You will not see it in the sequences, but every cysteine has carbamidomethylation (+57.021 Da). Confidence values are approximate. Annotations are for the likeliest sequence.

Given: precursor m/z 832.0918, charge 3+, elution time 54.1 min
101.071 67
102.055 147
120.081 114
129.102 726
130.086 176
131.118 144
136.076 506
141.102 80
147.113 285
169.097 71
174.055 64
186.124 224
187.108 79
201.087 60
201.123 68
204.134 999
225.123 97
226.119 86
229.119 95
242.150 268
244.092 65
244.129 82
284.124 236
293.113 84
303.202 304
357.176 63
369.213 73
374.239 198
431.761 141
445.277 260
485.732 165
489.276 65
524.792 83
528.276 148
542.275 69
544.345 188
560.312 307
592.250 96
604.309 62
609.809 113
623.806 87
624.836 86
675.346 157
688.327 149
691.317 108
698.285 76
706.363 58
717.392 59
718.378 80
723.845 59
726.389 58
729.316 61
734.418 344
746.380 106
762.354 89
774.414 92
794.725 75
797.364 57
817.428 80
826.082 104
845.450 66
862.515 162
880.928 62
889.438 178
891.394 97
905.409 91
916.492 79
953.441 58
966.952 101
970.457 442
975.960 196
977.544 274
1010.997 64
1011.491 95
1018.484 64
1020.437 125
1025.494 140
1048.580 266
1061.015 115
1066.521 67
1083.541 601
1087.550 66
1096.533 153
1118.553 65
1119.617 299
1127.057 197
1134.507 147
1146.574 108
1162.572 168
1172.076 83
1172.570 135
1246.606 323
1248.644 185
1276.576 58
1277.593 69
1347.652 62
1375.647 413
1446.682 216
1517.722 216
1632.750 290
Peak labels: 147.113 = y1 | 204.134 = y2 | 303.202 = y3 | 374.239 = y4 | 445.277 = y5 | 544.345 = y6 | 734.418 = y7 | 862.515 = y8 | 431.761 = y8^2 | 977.544 = y9 | 489.276 = y9^2 | 1048.580 = y10 | 524.792 = y10^2 | 1119.617 = y11 | 560.312 = y11^2 | 624.836 = y12^2 | 706.363 = y13^2 | 1127.057 = y20^2 | 242.150 = b2 | 357.176 = b3 | 726.389 = b6 | 970.457 = b8 | 485.732 = b8^2 | 1083.541 = b9 | 542.275 = b9^2 | 1246.606 = b10 | 623.806 = b10^2 | 1375.647 = b11 | 688.327 = b11^2 | 1446.682 = b12 | 723.845 = b12^2 | 1517.722 = b13 | 1632.750 = b14 | 880.928 = b15^2 | 975.960 = b16^2 | 1025.494 = b17^2 | 1061.015 = b18^2 | 1096.533 = b19^2 | 129.102 = y1-H2O | 130.086 = y1-NH3 | 186.124 = y2-H2O | 187.108 = y2-NH3 | 717.392 = y7-NH3 | 1118.553 = y20-NH3^2 | 225.123 = b2-NH3 | 1066.521 = b9-NH3 | 966.952 = b16-H2O^2 | 1347.652 = a11 | 826.082 = prec-H2O^3 | 201.087 = int. EA | 201.123 = int. DL-CO | 229.119 = int. DL | 244.092 = int. QD | 244.129 = int. DK | 293.113 = int. YE | 101.071 = imm(Q) | 102.055 = imm(E) | 136.076 = imm(Y)
Possible sequences:
1. LQDNVREDLYEAADKW[+3.9949]VAAVGK	0.90
Mods: oxidation to kynurenine on W16; Precursor error: +1.4 ppm; Matched intensity: 73%; Protein match: Prostaglandin E synthase 2 (PTGES2, Q9H7Z7); Species: Homo sapiens; Neutral mass: 2493.254 Da; Order not fixed by the main ion series: L1-Q2, N4-R6, E7-D8

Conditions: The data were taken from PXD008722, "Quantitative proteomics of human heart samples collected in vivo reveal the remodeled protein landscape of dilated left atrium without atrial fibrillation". Source species: Homo sapiens. Experimental condition: material: right atrium biopsy; clinical group: mitral valve regurgitation; fraction: 1. Proteins were proteolysed with trypsin. Instrument used: Q Exactive. Fragmentation used: HCD.